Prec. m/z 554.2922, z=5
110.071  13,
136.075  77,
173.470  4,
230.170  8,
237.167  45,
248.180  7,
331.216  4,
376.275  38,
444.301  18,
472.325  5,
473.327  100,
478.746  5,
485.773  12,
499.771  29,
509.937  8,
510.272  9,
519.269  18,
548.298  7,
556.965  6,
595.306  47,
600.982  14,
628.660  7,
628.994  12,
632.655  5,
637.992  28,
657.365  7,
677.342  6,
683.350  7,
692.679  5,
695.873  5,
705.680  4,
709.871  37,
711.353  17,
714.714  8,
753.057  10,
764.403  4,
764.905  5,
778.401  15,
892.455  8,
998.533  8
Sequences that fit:
1. [TMT6plex]-YQRPSHPPPEHLDQYGYPK[TMT6plex], probability 99%
Modified residues: a TMT 6/10/11-plex tag on the N-terminus and a TMT 6/10/11-plex tag on K19 | Chemical formula: C122[13C]8H189N31[15N]2O34 | Calculated mass: 2766.4284 Da | Matched intensity: 75% | Bonds covered: 10 of 18 | Protein: Peptidase C14 caspase domain-containing protein (CTHT_0074520, G0SI51) | Measured neutral mass: 2766.425 Da | Order taken from the database: Y1-H6, P8-E10, Y15-G16
Fragment annotation:
y1: 376.275
y2: 473.327
y2++: 237.167
b6: 998.533
b6++: 499.771
b7++: 548.298
b10++: 709.871
b11++: 778.401
b11+++: 519.269
b12+++: 556.965
b13++: 892.455
b13+++: 595.306
b14+++: 637.992
b16+++: 711.353
imm(H): 110.071
imm(Y): 136.075
whole tag: 230.170

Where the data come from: Taxonomy: Thermochaetoides thermophila. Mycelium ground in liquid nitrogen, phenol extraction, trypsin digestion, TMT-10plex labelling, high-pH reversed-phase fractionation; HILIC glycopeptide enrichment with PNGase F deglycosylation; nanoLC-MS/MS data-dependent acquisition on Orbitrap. Cleaved with trypsin. Which instrument and fragmentation? Q Exactive Plus and HCD.